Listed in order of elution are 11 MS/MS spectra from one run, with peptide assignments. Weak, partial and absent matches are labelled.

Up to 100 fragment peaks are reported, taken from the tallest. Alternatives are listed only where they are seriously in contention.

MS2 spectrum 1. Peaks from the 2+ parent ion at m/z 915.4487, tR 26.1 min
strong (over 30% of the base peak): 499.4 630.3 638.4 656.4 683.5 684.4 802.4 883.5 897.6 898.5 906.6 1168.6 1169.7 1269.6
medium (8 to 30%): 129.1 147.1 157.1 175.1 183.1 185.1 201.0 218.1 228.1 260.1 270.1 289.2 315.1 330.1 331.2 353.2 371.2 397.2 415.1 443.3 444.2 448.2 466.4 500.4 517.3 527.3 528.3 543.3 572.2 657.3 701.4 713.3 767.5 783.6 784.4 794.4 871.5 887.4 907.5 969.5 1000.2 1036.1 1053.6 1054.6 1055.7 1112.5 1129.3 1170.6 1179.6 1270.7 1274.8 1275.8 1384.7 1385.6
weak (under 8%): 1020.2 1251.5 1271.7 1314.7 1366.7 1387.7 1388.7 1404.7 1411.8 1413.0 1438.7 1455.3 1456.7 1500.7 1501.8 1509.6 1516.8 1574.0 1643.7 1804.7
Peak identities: [(147.1, "y1+"), (218.1, "y2+"), (289.2, "y3+"), (499.4, "y5+"), (683.5, "y7+"), (1053.6, "y11+"), (527.3, "y11++"), (1168.6, "y12+"), (1269.6, "y13+"), (1384.7, "y14+"), (201.0, "b2+"), (129.1, "y1-H2O+"), (794.4, "y8-NH3+"), (1251.5, "y13-H2O+"), (1366.7, "y14-H2O+"), (1438.7, "y15-NH3+"), (183.1, "b2-H2O+"), (270.1, "b3-H2O+"), (543.3, "b6-H2O+"), (1314.7, "b14-NH3+"), (260.1, "a3+"), (906.6, "p-H2O++"), (684.4, "y7+ 13C"), (1054.6, "y11+ 13C"), (1169.7, "y12+ 13C"), (1270.7, "y13+ 13C"), (1385.6, "y14+ 13C")]
Peptide call: LSSSADTN(deam)GNAQPSPLAAK (45%); or LSSSADTNGNAQ(deam)PSPLAAK (45%)
Localization is not certain.

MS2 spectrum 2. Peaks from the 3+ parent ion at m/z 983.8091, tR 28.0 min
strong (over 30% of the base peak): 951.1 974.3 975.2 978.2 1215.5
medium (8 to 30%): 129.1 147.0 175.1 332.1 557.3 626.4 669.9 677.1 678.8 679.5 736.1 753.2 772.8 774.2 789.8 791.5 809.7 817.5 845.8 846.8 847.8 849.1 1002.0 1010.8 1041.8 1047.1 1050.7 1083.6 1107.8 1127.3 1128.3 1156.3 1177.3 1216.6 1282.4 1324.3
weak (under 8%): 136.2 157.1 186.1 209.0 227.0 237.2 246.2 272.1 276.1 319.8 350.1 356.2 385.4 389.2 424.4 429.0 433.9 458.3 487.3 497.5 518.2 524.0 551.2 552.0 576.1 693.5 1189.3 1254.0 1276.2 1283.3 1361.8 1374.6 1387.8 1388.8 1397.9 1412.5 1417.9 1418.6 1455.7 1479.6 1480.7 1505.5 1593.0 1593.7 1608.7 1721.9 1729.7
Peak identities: [(175.1, "y1+"), (319.8, "y5++"), (678.8, "y12++"), (975.2, "y17++"), (1083.6, "y19++"), (557.3, "b5+"), (1721.9, "b15+"), (1047.1, "b19++"), (1156.3, "b21++"), (1282.4, "b23++"), (157.1, "y1-H2O+"), (129.1, "a1+"), (626.4, "a6+"), (136.2, "Y immonium")]
Peptide call: RASNKPEESSVYEDENSVASMPRPLR at M+1 (65%)

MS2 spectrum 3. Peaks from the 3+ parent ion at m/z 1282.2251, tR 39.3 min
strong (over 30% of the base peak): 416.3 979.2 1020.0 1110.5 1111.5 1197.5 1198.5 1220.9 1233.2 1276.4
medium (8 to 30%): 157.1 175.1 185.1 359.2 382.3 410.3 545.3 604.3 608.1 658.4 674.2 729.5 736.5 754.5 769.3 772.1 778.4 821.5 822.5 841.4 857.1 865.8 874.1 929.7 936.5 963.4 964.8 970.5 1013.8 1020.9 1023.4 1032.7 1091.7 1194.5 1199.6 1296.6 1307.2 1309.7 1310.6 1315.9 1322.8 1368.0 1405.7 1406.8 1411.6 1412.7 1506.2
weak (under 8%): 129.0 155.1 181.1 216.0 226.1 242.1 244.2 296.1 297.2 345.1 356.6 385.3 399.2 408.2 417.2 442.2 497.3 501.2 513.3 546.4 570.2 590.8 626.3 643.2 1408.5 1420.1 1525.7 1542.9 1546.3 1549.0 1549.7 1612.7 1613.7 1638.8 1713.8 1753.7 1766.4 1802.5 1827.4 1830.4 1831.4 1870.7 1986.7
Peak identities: [(175.1, "y1+"), (359.2, "y3+"), (416.3, "y4+"), (545.3, "y5+"), (674.2, "y6+"), (821.5, "y7+"), (936.5, "y8+"), (1023.4, "y9+"), (1110.5, "y10+"), (1197.5, "y11+"), (1296.6, "y12+"), (1411.6, "y13+"), (1525.7, "y14+"), (1612.7, "y15+"), (1713.8, "y16+"), (1194.5, "y23++"), (1830.4, "y35++"), (1220.9, "y35+++"), (185.1, "b2+"), (242.1, "b3+"), (410.3, "b5+"), (497.3, "b6+"), (626.3, "b7+"), (754.5, "b8+"), (841.4, "b9+"), (970.5, "b10+"), (865.8, "b17++"), (929.7, "b18++"), (979.2, "b19++"), (1368.0, "b27++"), (244.2, "y2-H2O+"), (399.2, "y4-NH3+"), (1307.2, "y25-H2O++"), (736.5, "b8-H2O+"), (382.3, "a5+"), (157.1, "y1-H2O+ or a2+"), (1315.9, "y25++ or b26-NH3++"), (417.2, "y4+ 13C"), (546.4, "y5+ 13C"), (1111.5, "y10+ 13C"), (1198.5, "y11+ 13C")]
Peptide call: ALGPASEQSENEKDDASQVSSTSNDVSSSDFEEGPSR at M+1 (50%); or ALGPASEQSEN(deam)EKDDASQVSSTSNDVSSSDFEEGPSR (35%)
A deamidated peptide is hard to tell from a heavier isotope of the unmodified one.

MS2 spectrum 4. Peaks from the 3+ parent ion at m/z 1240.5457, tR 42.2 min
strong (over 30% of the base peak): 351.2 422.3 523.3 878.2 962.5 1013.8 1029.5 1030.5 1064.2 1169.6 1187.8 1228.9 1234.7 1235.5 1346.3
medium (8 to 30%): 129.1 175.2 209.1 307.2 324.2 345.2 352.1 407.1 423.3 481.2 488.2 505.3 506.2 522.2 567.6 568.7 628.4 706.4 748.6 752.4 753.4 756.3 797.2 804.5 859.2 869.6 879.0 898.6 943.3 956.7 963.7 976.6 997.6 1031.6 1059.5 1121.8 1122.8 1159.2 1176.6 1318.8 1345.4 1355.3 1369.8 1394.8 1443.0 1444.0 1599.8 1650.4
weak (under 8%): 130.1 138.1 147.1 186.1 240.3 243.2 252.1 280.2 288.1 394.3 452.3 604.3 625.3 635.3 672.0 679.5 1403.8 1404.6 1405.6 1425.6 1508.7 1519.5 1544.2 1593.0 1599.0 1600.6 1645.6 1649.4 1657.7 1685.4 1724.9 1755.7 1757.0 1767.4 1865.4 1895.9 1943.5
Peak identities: none
Peptide call: no confident match

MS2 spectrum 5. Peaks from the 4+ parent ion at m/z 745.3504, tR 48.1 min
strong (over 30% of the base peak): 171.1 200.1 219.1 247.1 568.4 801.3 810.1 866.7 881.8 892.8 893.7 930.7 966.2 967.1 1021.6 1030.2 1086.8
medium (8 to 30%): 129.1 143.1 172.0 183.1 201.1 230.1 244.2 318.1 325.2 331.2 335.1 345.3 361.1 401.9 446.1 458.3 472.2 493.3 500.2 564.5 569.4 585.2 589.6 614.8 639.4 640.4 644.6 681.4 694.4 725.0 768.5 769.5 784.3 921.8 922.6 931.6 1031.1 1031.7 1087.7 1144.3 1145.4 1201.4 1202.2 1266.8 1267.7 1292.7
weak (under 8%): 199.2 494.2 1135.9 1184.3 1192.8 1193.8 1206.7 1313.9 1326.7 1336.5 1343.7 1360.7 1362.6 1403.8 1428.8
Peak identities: [(1031.7, "y8+"), (1360.7, "y11+"), (810.1, "y13++"), (866.7, "y14++"), (930.7, "y15++"), (966.2, "y16++"), (644.6, "y16+++"), (1030.2, "y17++"), (1086.8, "y18++"), (725.0, "y18+++"), (1144.3, "y19++"), (1201.4, "y20++"), (801.3, "y20+++"), (1266.8, "y21++"), (247.1, "b2+"), (318.1, "b3+"), (446.1, "b4+"), (129.1, "y1-H2O+"), (1135.9, "y19-NH3++"), (219.1, "a2+")]
Peptide call: DMAQMNDLQAQIEESNKEKQELQEK at M+1 (25%); or DMAQMNDLQAQIEESN(deam)KEKQELQEK (20%); or DMAQMN(deam)DLQAQIEESNKEKQELQEK (15%); or DMAQMNDLQ(deam)AQIEESNKEKQELQEK (10%)

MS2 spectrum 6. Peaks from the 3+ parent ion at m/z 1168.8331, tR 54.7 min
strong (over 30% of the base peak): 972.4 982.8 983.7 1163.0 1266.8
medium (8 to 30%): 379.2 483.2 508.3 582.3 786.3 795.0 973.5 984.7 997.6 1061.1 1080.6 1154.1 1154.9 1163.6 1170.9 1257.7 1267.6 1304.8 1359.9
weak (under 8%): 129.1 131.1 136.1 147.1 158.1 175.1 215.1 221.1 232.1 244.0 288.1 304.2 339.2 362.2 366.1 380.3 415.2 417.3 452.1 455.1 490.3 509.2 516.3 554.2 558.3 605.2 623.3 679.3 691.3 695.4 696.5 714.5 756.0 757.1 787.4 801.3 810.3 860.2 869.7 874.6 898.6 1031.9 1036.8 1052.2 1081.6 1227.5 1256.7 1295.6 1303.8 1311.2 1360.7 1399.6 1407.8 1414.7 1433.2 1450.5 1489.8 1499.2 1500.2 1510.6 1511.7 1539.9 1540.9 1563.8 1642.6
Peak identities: [(175.1, "y1+"), (508.3, "y4+"), (623.3, "y5+"), (786.3, "y6+"), (972.4, "y8+"), (795.0, "y13++"), (997.6, "y16++"), (1311.2, "y21++"), (1266.8, "b22++"), (1295.6, "b23++"), (1359.9, "b24++"), (1499.2, "b26++"), (490.3, "y4-H2O+"), (304.2, "b3-H2O+"), (379.2, "y3+ or b4+"), (1163.0, "p-H2O+++"), (136.1, "Y immonium"), (509.2, "y4+ 13C"), (787.4, "y6+ 13C"), (973.5, "y8+ 13C")]
Peptide call: TGYGGGFN(deam)ERENVEYIEREESDGEYDEFGR (35%); or TGYGGGFNERENVEYIEREESDGEYDEFGR at M+1 (20%); or TGYGGGFNEREN(deam)VEYIEREESDGEYDEFGR (15%)

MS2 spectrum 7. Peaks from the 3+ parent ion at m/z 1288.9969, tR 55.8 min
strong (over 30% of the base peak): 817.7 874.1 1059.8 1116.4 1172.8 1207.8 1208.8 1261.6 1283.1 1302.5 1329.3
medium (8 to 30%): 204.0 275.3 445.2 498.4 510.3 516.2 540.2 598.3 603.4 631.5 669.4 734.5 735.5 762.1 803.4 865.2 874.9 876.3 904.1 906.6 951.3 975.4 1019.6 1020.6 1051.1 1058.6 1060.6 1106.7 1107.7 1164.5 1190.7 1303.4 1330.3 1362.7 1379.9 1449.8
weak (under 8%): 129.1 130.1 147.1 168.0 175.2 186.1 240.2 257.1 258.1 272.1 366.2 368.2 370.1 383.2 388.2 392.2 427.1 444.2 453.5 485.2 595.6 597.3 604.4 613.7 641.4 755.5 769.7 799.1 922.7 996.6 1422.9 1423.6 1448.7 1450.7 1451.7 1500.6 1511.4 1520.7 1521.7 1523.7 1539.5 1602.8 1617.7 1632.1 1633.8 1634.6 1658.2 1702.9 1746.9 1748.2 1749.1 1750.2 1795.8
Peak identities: [(147.1, "y1+"), (275.3, "y2+"), (388.2, "y3+"), (445.2, "y4+"), (516.2, "y5+"), (603.4, "y6+"), (1164.5, "y13+"), (1261.6, "y14+"), (631.5, "y14++"), (1362.7, "y15+"), (1449.8, "y16+"), (1520.7, "y17+"), (1059.8, "y23++"), (1208.8, "y26++"), (1329.3, "y29++"), (1379.9, "y30++"), (383.2, "b3+"), (498.4, "b4+"), (597.3, "b5+"), (734.5, "b6+"), (906.6, "b8+"), (1019.6, "b9+"), (510.3, "b9++"), (1106.7, "b10+"), (1448.7, "b14+"), (1746.9, "b17+"), (874.1, "b17++"), (951.3, "b19++"), (1058.6, "b21++"), (1172.8, "b23++"), (1302.5, "b26++"), (1422.9, "b29++"), (129.1, "y1-H2O+"), (257.1, "y2-H2O+"), (258.1, "y2-NH3+"), (366.2, "b3-NH3+"), (1190.7, "b11-NH3+"), (865.2, "b17-H2O++"), (817.7, "b16++ or y18++"), (1116.4, "y24++ or b22++"), (1283.1, "p-H2O+++"), (735.5, "b6+ 13C"), (1450.7, "y16+ 13C"), (1521.7, "y17+ 13C")]
Peptide call: ILRDVHTALSTPGSGQLPGTNDLASTPGSGSSSVSAGLQK at M+1 (70%); or ILRDVHTALSTPGSGQLPGTN(deam)DLASTPGSGSSSVSAGLQK (15%)
A deamidated peptide is hard to tell from a heavier isotope of the unmodified one.

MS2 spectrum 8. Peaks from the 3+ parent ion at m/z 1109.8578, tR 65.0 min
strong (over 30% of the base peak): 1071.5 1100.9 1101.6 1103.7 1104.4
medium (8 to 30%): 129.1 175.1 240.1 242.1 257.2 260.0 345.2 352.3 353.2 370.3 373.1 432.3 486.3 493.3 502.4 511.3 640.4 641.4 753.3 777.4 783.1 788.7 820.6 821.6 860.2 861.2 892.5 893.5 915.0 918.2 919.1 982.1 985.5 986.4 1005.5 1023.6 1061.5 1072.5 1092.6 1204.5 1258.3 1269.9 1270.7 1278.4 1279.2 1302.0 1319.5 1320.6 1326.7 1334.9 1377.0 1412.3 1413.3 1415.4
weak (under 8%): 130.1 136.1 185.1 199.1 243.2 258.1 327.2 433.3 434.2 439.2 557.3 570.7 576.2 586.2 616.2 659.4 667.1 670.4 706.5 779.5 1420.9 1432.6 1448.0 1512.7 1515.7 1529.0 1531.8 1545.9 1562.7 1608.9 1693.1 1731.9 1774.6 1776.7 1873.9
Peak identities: [(175.1, "y1+"), (432.3, "y4+"), (352.3, "y6++"), (502.4, "y8++"), (667.1, "y11++"), (918.2, "y16++"), (1278.4, "y23++"), (1334.9, "y24++"), (1420.9, "y26++"), (260.0, "b3+"), (373.1, "b4+"), (486.3, "b5+"), (557.3, "b6+"), (1448.0, "b27++"), (1023.6, "y18-H2O++"), (185.1, "b2-H2O+"), (242.1, "b3-H2O+"), (640.4, "b7-H2O+"), (753.3, "b8-H2O+"), (345.2, "a4+"), (985.5, "y8-H2O+ or y27+++"), (433.3, "y4+ 13C")]
Peptide call: DSGIIATITSSSENDDRSGSSLEWNRDGSLR at M+2 (95%)

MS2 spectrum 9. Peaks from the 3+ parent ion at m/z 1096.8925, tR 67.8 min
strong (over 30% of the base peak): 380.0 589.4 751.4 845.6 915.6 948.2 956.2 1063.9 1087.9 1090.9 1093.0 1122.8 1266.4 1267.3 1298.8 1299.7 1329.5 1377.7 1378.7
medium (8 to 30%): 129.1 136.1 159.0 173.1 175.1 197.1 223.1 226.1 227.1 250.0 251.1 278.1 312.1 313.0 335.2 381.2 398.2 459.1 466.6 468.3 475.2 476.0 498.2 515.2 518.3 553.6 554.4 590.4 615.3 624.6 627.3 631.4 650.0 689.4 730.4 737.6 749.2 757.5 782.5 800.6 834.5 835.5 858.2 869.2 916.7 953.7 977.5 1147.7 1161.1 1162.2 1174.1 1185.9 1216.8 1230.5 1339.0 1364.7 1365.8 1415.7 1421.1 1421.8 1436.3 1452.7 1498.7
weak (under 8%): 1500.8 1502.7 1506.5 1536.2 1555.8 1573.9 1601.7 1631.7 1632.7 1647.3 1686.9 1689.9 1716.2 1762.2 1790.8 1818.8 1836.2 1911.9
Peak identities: [(518.3, "y4+"), (631.4, "y5+"), (730.4, "y6+"), (915.6, "y8+"), (515.2, "y9++"), (1452.7, "y13+"), (800.6, "y14++"), (858.2, "y15++"), (956.2, "y17++"), (398.2, "b3+"), (312.1, "b6++"), (751.4, "b7+"), (977.5, "b9+"), (589.4, "b11++"), (1377.7, "b13+"), (689.4, "b13++"), (1573.9, "b15+"), (1329.5, "b25++"), (1500.8, "y28-H2O++"), (1230.5, "b12-H2O+"), (1555.8, "b15-H2O+"), (129.1, "a1+ or y1-H2O+"), (1090.9, "p-H2O+++"), (136.1, "Y immonium"), (916.7, "y8+ 13C"), (1378.7, "b13+ 13C")]
Peptide call: RIQAGPQPEEAAEPVDFSSSYLGQVLNTRK at M+1 (99%)

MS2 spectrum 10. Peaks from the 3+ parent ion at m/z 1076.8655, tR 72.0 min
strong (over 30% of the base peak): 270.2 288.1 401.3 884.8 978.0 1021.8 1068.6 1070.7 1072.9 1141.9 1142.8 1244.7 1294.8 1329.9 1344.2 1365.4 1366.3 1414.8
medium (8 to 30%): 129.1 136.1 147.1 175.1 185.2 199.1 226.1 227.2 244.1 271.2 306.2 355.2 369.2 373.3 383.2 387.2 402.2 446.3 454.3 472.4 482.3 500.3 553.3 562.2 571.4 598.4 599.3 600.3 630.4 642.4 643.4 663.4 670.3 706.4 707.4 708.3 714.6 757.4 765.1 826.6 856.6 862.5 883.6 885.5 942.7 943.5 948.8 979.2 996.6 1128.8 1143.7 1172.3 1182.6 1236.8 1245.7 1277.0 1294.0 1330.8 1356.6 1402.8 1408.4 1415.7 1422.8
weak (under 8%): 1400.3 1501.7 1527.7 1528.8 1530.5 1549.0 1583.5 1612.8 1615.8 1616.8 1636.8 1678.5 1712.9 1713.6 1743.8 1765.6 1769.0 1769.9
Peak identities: none
Peptide call: unidentified

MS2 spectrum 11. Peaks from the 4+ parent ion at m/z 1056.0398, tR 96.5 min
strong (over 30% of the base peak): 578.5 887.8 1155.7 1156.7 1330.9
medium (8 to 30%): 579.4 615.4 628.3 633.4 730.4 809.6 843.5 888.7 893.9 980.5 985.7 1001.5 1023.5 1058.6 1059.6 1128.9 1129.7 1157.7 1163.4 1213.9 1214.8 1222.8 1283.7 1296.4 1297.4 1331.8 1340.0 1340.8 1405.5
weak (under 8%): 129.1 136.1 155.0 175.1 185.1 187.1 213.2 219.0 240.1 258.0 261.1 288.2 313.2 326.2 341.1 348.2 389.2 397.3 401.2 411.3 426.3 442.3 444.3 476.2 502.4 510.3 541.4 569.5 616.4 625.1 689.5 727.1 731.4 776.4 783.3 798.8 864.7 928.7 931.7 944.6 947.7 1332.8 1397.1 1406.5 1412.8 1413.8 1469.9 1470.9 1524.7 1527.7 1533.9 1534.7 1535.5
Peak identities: [(175.1, "y1+"), (288.2, "y2+"), (401.2, "y3+"), (502.4, "y4+"), (615.4, "y5+"), (730.4, "y6+"), (843.5, "y7+"), (944.6, "y8+"), (1001.5, "y9+"), (1058.6, "y10+"), (1155.7, "y11+"), (578.5, "y11++"), (1283.7, "y12+"), (1412.8, "y13+"), (213.2, "b2+"), (326.2, "b3+"), (397.3, "b4+"), (510.3, "b5+"), (1297.4, "b23++"), (1405.5, "b25++"), (980.5, "b26+++"), (185.1, "a2+"), (616.4, "y5+ 13C"), (731.4, "y6+ 13C"), (1059.6, "y10+ 13C"), (1156.7, "y11+ 13C"), (1413.8, "y13+ 13C")]
Peptide call: VLLALFCHEPCRPLHQLATDSTFS(-h2o)M(ox)EQPGGTLDLTLIR (25%); or VLLALFCHEPCRPLHQLATDS(-h2o)TFSM(ox)EQPGGTLDLTLIR (20%); or VLLALFCHEPCRPLHQLATDST(-h2o)FSM(ox)EQPGGTLDLTLIR (10%); or VLLALFCHEPCRPLHQLATDSTFSM(ox)E(-h2o)QPGGTLDLTLIR (10%)
Localization is not certain.

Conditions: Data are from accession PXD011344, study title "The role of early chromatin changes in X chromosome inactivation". Sampled organism(s): Mus musculus. The study examines the order of chromatin and transcription changes during X chromosome loss of activity, induced by doxycycline-driven Xist expression in female mouse embryonic stem cells. To find HDAC3 interaction partners, anti-FLAG immunoprecipitations from endogenously 3xFLAG-tagged HDAC3 cells were compared with untagged parental cells by label-free mass spectrometry, in five replicates each. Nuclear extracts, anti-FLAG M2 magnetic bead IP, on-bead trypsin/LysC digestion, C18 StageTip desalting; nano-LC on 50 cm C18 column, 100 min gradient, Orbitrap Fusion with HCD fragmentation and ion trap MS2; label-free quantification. Enzymatic digestion was performed using trypsin. The instrument was Orbitrap Fusion, and the fragmentation method was HCD. Low-resolution MS/MS; allow 0.5 m/z on fragment masses.